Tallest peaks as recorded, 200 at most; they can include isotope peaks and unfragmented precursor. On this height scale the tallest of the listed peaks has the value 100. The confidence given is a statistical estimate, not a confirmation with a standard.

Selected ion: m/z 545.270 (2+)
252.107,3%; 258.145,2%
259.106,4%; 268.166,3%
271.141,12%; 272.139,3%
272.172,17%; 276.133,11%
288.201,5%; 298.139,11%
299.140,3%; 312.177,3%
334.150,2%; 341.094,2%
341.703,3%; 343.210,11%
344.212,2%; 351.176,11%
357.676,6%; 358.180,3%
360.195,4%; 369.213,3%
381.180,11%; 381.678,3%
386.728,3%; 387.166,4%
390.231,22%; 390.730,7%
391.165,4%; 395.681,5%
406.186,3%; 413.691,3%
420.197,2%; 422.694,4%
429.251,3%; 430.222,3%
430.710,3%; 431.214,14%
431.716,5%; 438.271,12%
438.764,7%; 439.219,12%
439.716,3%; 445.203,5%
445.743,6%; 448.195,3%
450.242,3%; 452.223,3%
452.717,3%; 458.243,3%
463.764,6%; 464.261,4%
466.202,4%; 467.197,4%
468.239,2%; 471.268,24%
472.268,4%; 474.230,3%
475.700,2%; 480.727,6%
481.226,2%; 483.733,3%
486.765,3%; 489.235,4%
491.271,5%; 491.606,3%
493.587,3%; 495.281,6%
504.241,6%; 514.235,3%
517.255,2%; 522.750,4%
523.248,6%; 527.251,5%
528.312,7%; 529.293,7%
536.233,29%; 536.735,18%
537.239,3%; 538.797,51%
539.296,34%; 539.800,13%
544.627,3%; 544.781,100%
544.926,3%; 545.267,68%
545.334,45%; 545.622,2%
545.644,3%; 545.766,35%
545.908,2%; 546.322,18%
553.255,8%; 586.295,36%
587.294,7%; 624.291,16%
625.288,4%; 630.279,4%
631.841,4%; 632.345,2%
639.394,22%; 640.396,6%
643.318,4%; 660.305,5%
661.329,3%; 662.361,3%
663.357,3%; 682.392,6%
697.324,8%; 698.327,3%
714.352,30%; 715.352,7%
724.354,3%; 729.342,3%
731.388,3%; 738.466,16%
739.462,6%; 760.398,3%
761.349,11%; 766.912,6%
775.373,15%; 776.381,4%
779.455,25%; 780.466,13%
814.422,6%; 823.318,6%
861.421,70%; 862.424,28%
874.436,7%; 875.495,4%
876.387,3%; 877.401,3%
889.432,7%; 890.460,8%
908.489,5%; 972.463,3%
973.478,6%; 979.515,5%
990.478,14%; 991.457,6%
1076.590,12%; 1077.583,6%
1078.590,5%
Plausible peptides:
#1 VEFQDQAPR (99%)
Mods: none; Chemical formula: C47H72N14O16; Calculated mass: 1088.5251 Da; Bond coverage: 6 of 8; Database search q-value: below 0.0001; Order taken from the database: V1-E2, P8-R9
Ions assigned: 861.421 = y7 | 545.267 = prec^2 | 586.295 = y5 | 714.352 = y6 | 862.424 = y7 M+1 | 471.268 = y4 | 272.172 = y2 | 431.214 = y7^2 | 343.210 = y3 | 697.324 = y6-17 | 587.294 = y5 M+1 | 715.352 = y6 M+1 | 504.241 = b4 | 357.676 = y6^2 | 431.716 = y7^2 M+1 | 472.268 = y4 M+1 | 972.463 = y8-18 | 698.327 = y6-17 M+1 | 358.180 = y6^2 M+1 | 344.212 = y3 M+1

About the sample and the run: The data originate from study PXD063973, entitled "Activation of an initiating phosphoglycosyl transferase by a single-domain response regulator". The specimen is from Myxococcus xanthus DK 1622. The study asks how the phosphorylated single-domain response regulator EpsW activates exopolysaccharide biosynthesis in Myxococcus xanthus. It compares whole-cell proteomes of an epsW deletion mutant and wild type, and uses MiniTurbo proximity labelling (mTurbo-EpsW versus an sfGFP-mTurbo control) in wild type, difE and difD difG mutant backgrounds to find EpsW interaction partners. Sample conditions: strain: DK1622 background; material: cells. Cleavage enzyme: trypsin. Spectra from Orbitrap Exploris 480, fragmentation method HCD.